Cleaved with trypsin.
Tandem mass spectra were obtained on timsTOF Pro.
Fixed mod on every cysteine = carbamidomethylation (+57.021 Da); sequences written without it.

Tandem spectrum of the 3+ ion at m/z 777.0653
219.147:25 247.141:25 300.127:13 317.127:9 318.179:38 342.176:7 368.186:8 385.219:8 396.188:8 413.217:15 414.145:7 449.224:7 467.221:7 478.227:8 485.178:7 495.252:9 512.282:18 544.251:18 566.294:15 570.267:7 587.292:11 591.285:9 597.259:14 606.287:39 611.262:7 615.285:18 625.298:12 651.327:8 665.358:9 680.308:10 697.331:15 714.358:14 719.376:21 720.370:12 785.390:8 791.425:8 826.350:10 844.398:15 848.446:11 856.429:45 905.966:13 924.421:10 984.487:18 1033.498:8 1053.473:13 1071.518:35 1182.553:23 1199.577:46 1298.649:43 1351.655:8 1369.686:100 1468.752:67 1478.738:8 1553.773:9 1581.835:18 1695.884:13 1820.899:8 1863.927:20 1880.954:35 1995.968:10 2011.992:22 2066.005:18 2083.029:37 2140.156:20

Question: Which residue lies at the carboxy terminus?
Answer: Lysine, K.

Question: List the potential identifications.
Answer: VFAMANNLVAVQSQHICEAVK - 99%

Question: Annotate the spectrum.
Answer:
m/z 219.15: a(2)
m/z 247.14: b(2)
m/z 300.13: internal ANN
m/z 317.13: internal MAN
m/z 318.18: b(3)
m/z 342.18: internal NNL
m/z 449.22: b(4)
m/z 591.29: y(10)-H2O 2+
m/z 606.29: y(5)
m/z 719.38: y(6)
m/z 791.43: y(14) 2+
m/z 844.40: b(8)-NH3
m/z 848.45: y(15) 2+
m/z 856.43: y(7)
m/z 984.49: y(8)
m/z 1033.50: b(19)-H2O 2+
m/z 1071.52: y(9)
m/z 1182.55: y(10)-NH3
m/z 1199.58: y(10)
m/z 1298.65: y(11)
m/z 1351.66: y(12)-H2O
m/z 1369.69: y(12)
m/z 1468.75: y(13)
m/z 1581.84: y(14)
m/z 1695.88: y(15)
m/z 1863.93: y(17)-NH3
m/z 1880.95: y(17)
m/z 2011.99: y(18)
m/z 2066.01: b(19)-H2O
m/z 2083.03: y(19)